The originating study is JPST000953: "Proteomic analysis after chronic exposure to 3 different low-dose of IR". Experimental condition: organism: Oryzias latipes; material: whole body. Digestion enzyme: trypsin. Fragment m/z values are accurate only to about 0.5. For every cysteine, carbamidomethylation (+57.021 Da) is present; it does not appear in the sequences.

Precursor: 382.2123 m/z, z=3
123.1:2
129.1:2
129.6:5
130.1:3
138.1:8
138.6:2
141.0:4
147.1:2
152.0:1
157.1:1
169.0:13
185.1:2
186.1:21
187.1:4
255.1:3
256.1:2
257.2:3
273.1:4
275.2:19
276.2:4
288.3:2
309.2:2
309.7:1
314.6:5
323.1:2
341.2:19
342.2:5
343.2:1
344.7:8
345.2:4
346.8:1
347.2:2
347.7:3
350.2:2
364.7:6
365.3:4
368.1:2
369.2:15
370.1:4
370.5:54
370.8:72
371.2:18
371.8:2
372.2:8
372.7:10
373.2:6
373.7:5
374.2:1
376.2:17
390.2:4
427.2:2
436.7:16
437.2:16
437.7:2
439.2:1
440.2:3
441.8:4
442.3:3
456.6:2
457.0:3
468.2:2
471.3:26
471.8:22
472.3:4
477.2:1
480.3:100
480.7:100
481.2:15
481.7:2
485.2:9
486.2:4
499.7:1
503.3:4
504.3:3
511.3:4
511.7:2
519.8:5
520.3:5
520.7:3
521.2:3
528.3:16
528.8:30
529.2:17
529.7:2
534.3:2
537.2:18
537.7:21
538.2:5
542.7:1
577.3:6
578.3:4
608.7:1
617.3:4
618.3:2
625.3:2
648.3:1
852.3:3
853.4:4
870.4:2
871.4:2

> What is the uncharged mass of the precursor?
Applying (m/z − 1.00728) × 3 yields 1143.615 Da.

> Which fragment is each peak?
y1+ +K (147.1) | y2+ +K (275.2) | y2++ (138.1) | y3+ +D (390.2) | y4+ +L (503.3) | y5+ +N (617.3) | y6++ +A (344.7) | y8++ +LA (436.7) | y9++ +S (480.3) | y10++ +N (537.7) | b2+ +AN (186.1) | b3+ +S (273.1) | b6+ +LAA (528.3) | b9+ +NLD (870.4) | y4-H2O+ (485.2) | y7-H2O++ (371.2) | y9-H2O++ (471.3) | b2-NH3+ (169.0) | b4-NH3+ or b8-H2O++ (369.2) | precursor-H2O+++ (376.2) | y4-H2O+ isotope (486.2) | y5+ isotope (618.3)

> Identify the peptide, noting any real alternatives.
ANSLAANLDKK
Reliability: confident, 99%

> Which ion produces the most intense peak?
Peak m/z 480.3 -> y9++: the last 9 residues (SLAANLDKK), charge 2+.

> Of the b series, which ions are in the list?
b2, b3, b6 and b9.

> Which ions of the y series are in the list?
y1, y2, y3, y4, y5, y6, y8, y9 and y10.

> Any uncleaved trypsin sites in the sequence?
Yes, 1; the enzyme did not cut after K10.